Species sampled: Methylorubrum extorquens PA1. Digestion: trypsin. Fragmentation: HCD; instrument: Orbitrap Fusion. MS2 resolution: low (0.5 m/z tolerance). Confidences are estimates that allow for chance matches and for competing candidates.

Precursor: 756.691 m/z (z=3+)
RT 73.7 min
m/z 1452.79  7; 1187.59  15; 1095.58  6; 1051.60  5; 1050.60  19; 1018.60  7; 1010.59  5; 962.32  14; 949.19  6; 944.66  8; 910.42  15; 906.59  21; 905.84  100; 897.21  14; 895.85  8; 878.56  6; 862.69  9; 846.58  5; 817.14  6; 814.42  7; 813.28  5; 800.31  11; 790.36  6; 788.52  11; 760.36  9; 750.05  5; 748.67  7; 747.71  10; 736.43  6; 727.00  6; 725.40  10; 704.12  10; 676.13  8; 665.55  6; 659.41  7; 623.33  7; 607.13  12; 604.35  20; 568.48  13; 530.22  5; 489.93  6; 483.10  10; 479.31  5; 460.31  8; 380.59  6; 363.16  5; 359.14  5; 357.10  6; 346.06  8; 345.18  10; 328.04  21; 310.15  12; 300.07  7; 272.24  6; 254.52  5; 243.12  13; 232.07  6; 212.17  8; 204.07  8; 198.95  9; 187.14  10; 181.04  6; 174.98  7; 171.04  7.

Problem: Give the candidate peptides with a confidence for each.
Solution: ESELPNFTYHGFVEGTDLGR - 99%

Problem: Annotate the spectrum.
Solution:
* 905.84 = y16++
* 328.04 = b3-H2O+ or y3-NH3+
* 604.35 = y16+++
* 1050.60 = y10+
* 1187.59 = y11+
* 962.32 = y17++ or b17++
* 310.15 = y6++
* 800.31 = y14++ or b7-NH3+
* 345.18 = y3+
* 460.31 = y4+
* 676.13 = y12++
* 174.98 = y1+
* 232.07 = y2+
* 1051.60 = y10+ isotope
* 846.58 = y8+